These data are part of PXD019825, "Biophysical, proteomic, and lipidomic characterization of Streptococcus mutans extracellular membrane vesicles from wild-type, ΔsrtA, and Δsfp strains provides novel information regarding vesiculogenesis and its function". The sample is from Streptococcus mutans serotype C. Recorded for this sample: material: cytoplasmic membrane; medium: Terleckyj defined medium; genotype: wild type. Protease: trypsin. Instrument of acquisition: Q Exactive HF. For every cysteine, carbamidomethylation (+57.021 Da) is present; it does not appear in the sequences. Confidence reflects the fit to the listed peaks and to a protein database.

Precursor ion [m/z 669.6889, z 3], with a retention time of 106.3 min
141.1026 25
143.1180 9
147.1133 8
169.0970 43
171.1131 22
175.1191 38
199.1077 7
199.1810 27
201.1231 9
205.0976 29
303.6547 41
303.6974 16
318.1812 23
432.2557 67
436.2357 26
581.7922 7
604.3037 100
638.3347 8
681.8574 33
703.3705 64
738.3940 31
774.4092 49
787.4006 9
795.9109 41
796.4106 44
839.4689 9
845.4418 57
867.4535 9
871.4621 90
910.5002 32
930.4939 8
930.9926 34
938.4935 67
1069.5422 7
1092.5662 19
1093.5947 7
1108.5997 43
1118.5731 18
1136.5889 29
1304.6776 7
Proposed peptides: unidentified
Precursor neutral mass: 2006.045 Da